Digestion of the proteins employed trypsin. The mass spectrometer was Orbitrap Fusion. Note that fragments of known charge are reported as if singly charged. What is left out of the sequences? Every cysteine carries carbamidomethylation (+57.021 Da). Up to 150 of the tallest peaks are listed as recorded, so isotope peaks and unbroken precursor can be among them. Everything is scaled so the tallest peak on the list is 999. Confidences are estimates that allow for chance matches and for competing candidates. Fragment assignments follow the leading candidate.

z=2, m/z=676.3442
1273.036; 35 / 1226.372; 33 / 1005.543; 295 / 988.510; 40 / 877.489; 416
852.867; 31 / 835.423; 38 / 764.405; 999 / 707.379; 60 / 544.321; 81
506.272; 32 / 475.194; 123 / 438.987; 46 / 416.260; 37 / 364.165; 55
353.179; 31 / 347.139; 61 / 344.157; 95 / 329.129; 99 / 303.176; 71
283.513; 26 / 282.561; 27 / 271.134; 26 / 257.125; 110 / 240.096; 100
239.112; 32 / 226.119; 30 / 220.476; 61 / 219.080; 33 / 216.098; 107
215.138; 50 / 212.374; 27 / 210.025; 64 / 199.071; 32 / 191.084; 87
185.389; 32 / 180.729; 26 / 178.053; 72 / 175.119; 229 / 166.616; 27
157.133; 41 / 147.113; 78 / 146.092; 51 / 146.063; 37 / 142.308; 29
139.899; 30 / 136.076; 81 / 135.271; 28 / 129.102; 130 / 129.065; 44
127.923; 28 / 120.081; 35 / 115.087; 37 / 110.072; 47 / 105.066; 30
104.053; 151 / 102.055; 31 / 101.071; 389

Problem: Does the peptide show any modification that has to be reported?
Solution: No modifications to list.

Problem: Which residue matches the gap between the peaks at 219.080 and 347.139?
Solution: Gap 128.059: glutamine (Q), residue mass 128.059.

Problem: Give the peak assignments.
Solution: 764.41: y(6); 877.49: y(7); 101.07: imm(Q); 1005.54: y(8); 175.12: y(1); 104.05: imm(M); 475.19: b(4); 257.13: internal QQ; 216.10: internal SQ; 329.13: b(3)-H2O; 344.16: internal SQQ; 191.08: a(2); 136.08: imm(Y); 544.32: y(4); 303.18: y(2); 347.14: b(3); 707.38: y(5); 988.51: y(8)-NH3; 416.26: y(3); 219.08: b(2)

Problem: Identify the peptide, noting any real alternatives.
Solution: MSQQIGYQLQR
Estimated confidence: almost certain, 99%

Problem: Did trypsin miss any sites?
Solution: No missed cleavages.